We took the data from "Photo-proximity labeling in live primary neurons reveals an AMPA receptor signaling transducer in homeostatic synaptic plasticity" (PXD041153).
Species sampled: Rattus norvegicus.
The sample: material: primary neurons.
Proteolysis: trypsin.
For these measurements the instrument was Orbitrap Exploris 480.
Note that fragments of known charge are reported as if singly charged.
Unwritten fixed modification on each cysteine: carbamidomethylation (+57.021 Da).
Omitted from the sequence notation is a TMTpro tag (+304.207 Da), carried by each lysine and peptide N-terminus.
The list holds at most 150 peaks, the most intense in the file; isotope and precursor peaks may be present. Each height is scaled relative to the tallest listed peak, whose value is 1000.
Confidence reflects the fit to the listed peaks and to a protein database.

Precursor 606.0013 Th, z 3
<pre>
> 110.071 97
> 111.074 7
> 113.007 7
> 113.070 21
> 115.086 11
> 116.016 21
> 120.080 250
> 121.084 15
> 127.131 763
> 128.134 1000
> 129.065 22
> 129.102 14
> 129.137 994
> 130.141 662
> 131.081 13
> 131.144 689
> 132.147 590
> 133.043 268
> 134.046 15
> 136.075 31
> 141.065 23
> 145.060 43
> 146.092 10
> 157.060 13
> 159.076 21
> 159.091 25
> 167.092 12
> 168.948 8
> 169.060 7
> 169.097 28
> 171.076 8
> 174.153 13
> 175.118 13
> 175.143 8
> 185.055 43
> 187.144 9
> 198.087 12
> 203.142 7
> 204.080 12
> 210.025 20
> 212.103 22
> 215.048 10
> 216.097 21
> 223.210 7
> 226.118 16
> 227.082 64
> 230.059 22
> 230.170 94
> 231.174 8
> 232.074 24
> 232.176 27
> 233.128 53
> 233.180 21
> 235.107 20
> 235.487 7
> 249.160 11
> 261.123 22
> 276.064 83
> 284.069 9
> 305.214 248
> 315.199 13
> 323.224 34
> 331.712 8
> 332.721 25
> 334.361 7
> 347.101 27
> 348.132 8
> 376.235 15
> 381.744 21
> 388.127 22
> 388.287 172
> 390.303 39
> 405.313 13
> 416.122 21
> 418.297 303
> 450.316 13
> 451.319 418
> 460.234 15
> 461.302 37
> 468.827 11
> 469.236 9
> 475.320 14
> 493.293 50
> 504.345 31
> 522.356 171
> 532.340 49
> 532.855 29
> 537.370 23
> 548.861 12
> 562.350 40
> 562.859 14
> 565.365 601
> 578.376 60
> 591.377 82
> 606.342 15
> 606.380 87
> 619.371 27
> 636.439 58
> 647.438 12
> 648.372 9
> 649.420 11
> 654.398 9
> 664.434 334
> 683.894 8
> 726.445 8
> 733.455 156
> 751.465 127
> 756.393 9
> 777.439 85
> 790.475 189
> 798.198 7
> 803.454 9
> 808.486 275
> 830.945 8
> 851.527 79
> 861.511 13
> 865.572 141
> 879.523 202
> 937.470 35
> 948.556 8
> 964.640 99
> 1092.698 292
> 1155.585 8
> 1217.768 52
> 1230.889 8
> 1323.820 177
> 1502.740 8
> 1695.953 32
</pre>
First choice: LFVSGACDAS(-h2o)AK (0.90)
Mods: dehydration on S10
Formula: C68[13C]14H132N16[15N]4O23S
Theoretical neutral mass: 1814.9846 Da
Mass error: -1.4 ppm
Share of listed intensity explained: 78%
Backbone bonds with an ion: 11 of 11
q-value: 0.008
Residues whose order the peaks leave open: none
Peak identities:
113.070 → int(AS(-h2o)-CO)
120.080 → immonium F
121.084 → immonium F isotope
127.131 → reporter ion
128.134 → reporter ion
129.065 → int(GA)
129.137 → reporter ion
130.141 → reporter ion
131.144 → reporter ion
132.147 → reporter ion
133.043 → immonium C(cam)
134.046 → immonium C(cam) isotope
141.065 → int(AS(-h2o))
145.060 → int(SG)
198.087 → int(SGA-H2O)
204.080 → int(AC-CO)
212.103 → int(AS(-h2o)A)
216.097 → int(SGA)
232.074 → int(AC)
276.064 → int(CD)
305.214 → tag ion
331.712 → y4²⁺
347.101 → int(ACD)
390.303 → a1
416.122 → int(CDAS(-h2o))
418.297 → b1
451.319 → y1
460.234 → y6-H2O²⁺
469.236 → y6²⁺
504.345 → y2-H2O
522.356 → y2
537.370 → a2
565.365 → b2
591.377 → y3
636.439 → a3
664.434 → b3
733.455 → b4-H2O
751.465 → b4
777.439 → y5
790.475 → b5-H2O
808.486 → b5
851.527 → a6
861.511 → b6-H2O
879.523 → b6
937.470 → y6